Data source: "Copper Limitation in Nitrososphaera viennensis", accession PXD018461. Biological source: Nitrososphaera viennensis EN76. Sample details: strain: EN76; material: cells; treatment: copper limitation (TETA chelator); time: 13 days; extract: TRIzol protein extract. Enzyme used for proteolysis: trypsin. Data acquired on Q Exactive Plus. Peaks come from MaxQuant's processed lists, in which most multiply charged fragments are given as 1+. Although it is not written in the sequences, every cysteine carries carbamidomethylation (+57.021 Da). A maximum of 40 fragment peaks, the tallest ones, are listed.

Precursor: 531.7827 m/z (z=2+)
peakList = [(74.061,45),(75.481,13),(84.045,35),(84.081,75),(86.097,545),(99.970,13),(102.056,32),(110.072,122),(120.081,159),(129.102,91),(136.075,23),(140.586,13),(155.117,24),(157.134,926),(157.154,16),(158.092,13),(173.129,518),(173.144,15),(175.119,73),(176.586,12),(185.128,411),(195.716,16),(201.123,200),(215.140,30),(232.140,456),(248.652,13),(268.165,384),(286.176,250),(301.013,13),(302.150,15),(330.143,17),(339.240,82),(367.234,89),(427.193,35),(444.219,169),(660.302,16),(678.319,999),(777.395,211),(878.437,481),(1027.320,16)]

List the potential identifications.
- AITVFSPDGR, probability 99%

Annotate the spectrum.
678.319 y6, 157.134 a2, 86.097 imm L/I, 173.129 int TV-CO, 878.437 y8, 232.140 y2, 185.128 b2, 268.165 b3-H2O, 286.176 b3, 777.395 y7, 201.123 int TV, 444.219 y4, 120.081 imm F, 367.234 b4-H2O, 175.119 y1, 74.061 imm T, 427.193 y4-NH3, 215.140 int IT, 330.143 y3-NH3, 158.092 y1-NH3